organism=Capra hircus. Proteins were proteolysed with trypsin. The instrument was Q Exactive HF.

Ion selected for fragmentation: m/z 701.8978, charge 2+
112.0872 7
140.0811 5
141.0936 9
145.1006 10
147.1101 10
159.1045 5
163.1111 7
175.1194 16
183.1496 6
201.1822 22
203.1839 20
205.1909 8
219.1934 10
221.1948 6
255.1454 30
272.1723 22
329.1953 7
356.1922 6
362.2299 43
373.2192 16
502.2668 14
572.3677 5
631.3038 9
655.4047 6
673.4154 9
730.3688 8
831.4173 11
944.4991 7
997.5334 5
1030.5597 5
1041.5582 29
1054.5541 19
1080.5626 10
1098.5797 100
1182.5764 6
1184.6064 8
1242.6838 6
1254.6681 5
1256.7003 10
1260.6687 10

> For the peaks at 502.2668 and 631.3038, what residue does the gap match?
Between the peaks lies a gap of 129.0370, matching glutamate (E), for which the residue mass is 129.0426.

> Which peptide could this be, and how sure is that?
{"(itraq8)-GPLTVEETPR": "firm, 99%"}

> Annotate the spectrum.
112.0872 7 imm(R-NH3)
140.0811 5 ?
141.0936 9 ?
145.1006 10 ?
147.1101 10 ?
159.1045 5 ?
163.1111 7 ?
175.1194 16 y1
183.1496 6 ?
201.1822 22 ?
203.1839 20 ?
205.1909 8 ?
219.1934 10 ?
221.1948 6 ?
255.1454 30 y2-NH3
272.1723 22 y2
329.1953 7 ?
356.1922 6 y3-NH3
362.2299 43 b1
373.2192 16 y3
502.2668 14 y4
572.3677 5 b3
631.3038 9 y5
655.4047 6 b4-H2O
673.4154 9 b4
730.3688 8 y6
831.4173 11 y7
944.4991 7 y8
997.5334 5 ?
1030.5597 5 b7
1041.5582 29 y9
1054.5541 19 ?
1080.5626 10 ?
1098.5797 100 ?
1182.5764 6 ?
1184.6064 8 ?
1242.6838 6 ?
1254.6681 5 ?
1256.7003 10 ?
1260.6687 10 ?

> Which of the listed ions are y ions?
y1, y2, y3, y4, y5, y6, y7, y8 and y9.